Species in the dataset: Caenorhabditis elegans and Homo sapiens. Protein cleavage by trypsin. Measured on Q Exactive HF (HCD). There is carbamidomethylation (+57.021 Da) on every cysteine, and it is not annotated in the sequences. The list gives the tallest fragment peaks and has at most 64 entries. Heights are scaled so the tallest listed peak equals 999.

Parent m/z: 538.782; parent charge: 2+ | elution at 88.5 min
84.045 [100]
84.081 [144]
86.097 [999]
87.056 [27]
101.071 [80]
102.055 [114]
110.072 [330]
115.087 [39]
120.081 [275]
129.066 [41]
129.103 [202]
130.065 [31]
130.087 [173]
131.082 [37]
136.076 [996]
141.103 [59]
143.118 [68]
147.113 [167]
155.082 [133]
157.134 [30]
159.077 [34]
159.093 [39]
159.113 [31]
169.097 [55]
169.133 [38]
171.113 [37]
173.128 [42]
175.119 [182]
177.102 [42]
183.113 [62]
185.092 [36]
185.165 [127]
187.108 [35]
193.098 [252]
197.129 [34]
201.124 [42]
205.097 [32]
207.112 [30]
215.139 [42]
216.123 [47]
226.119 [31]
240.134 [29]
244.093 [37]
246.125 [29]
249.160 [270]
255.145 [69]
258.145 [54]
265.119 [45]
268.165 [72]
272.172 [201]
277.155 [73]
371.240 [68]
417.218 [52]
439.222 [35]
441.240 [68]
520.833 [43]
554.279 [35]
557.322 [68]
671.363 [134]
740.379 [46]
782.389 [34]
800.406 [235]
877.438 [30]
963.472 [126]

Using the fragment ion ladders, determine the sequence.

From precursor m/z 538.782 and charge 2+, the neutral mass comes to 1075.549 Da.

y series, read from the C-terminus, starting from water plus a proton (19.018):
y1 175.119: +156.101 = R
y2 272.172: +97.053 = P
y3 371.240: +99.068 = V
y4 557.322: +186.082 = W
y5 671.363: +114.041 = N
y6 800.406: +129.043 = E
y7 963.472: +163.066 = Y
MH+ - last y ion: 113.08 = L/I

The peptide in the match is IYENWVPR, at 1075.545 Da by calculation. Note that the steps do not separate L from I.

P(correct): 0.99
Fragment assignments: immonium E-H2O 84.045, immonium L/I 86.097, immonium N 87.056, immonium E 102.055, immonium Y 136.076, immonium W 159.093, internal-VP-CO 169.133, y1 175.119, internal-VP 197.129, internal-EN 244.093, a2 249.160, y2-NH3 255.145, y2 272.172, b2 277.155, y3 371.240, y4 557.322, y5 671.363, y6-H2O 782.389, y6 800.406, y7 963.472
Probably mixed in: VIPGLYAAGECAAHSVHGANR (4+, m/z 538.27): y4 417.218, y5 554.279, y7 740.379, y8 877.438